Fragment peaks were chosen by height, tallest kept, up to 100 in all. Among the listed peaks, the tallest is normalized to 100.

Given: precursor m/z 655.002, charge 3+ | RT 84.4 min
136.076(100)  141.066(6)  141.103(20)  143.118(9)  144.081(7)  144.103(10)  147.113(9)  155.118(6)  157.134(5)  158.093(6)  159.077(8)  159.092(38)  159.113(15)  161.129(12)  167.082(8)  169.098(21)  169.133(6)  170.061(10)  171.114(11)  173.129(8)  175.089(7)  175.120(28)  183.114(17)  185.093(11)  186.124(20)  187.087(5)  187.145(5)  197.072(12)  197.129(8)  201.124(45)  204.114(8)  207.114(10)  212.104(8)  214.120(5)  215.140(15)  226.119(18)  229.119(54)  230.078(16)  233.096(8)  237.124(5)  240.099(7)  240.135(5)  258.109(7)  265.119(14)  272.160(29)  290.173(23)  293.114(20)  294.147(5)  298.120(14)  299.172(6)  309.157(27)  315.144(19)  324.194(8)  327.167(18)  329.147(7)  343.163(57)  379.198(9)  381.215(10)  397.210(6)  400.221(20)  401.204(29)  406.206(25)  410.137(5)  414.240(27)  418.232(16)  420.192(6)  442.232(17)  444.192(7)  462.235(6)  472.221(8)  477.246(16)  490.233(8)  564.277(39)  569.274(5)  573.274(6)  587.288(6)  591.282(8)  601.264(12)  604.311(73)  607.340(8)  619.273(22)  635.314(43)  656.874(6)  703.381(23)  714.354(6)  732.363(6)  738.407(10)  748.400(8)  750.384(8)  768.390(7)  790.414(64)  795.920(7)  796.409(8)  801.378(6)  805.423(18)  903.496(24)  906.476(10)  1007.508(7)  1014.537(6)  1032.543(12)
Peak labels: 161.129 -> y1 +K(me) | 290.173 -> y2 +E | 418.232 -> y3 +Q | 604.311 -> y4 +W | 703.381 -> y5 +V | 790.414 -> y6 +S | 903.496 -> y7 +I | 1032.543 -> y8 +E | 229.119 -> b2 +ID | 343.163 -> b3 +N | 442.232 -> b4 +V | 768.390 -> b8 | 143.118 -> y1-H2O | 144.103 -> y1-NH3 | 272.160 -> y2-H2O | 400.221 -> y3-H2O | 401.204 -> y3-NH3 | 587.288 -> y4-NH3 | 294.147 -> y4-NH3^2+ | 1014.537 -> y8-H2O | 750.384 -> b8-H2O | 201.124 -> a2 | 414.240 -> a4 | 141.066 -> int. GT-H2O | 141.103 -> int. PA-CO | 159.077 -> int. GT | 169.098 -> int. PA | 169.133 -> int. VP-CO | 186.124 -> int. NV-CO | 197.129 -> int. VP | 214.120 -> int. NV | 226.119 -> int. PAG | 230.078 -> int. DN | 237.124 -> int. TY-CO | 240.099 -> int. QE-H2O | 258.109 -> int. QE | 265.119 -> int. TY | 293.114 -> int. YE | 315.144 -> int. WQ | 327.167 -> int. PAGT | 329.147 -> int. DNV | 444.192 -> int. WQE | 490.233 -> int. PAGTY | 619.273 -> int. PAGTYE | 136.076 -> immonium Y | 159.092 -> immonium W
Leading candidate: IDNVPAGTYEISVWQEK(me) [75%]; or IDNVPAGTYEISVWQE(me)K [15%]
Neutral mass: 1961.984 Da

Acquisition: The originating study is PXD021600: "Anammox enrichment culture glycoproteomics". The study's record names Candidatus Kuenenia stuttgartensis and Candidatus Brocadia sapporoensis. The sample: material: enrichment culture biomass. The enzyme used for digestion was trypsin. Peptides were fragmented with HCD and the spectra were recorded on Q Exactive.